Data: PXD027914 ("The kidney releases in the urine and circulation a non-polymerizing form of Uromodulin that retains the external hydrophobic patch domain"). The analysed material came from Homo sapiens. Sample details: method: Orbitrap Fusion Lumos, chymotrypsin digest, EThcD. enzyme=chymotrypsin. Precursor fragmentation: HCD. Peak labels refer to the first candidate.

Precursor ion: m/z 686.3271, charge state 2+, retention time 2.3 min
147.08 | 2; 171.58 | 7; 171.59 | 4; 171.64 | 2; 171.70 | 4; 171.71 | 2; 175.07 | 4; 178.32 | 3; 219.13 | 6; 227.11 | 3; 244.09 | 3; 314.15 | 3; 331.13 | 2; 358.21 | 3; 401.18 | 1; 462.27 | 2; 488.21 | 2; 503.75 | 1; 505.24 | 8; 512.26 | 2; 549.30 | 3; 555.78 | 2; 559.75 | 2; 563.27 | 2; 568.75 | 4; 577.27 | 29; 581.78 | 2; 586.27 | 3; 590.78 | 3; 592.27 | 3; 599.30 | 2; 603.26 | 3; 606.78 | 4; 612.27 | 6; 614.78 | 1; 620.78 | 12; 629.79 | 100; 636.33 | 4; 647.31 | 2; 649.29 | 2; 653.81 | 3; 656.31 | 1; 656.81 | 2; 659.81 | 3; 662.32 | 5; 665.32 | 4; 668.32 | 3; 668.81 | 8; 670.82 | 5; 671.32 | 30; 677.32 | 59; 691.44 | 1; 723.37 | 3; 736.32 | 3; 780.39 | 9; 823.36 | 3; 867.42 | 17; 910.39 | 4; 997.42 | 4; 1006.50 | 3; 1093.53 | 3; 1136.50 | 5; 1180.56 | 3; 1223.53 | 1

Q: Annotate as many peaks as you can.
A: 219.13 = y2, 462.27 = y4, 549.30 = y5, 636.33 = y6, 723.37 = y7, 780.39 = y8, 867.42 = y9, 512.26 = y10^2+, 555.78 = y11^2+, 599.30 = y12^2+, 175.07 = b2, 505.24 = b5, 592.27 = b6, 649.29 = b7, 736.32 = b8, 823.36 = b9, 910.39 = b10, 997.42 = b11, 577.27 = b12^2+, 620.78 = b13^2+, 358.21 = y3-NH3, 1006.50 = y10-NH3, 503.75 = y10-NH3^2+, 1093.53 = y11-NH3, 1180.56 = y12-NH3, 590.78 = y12-NH3^2+, 244.09 = b3-H2O, 331.13 = b4-H2O, 488.21 = b5-NH3, 1136.50 = b12-NH3, 568.75 = b12-NH3^2+, 1223.53 = b13-NH3, 612.27 = b13-NH3^2+, 147.08 = a2, 677.32 = precursor-H2O^2+

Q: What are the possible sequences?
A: SSSSRSGSSSSRSL, probability 99%

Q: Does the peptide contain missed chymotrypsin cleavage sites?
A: No, none.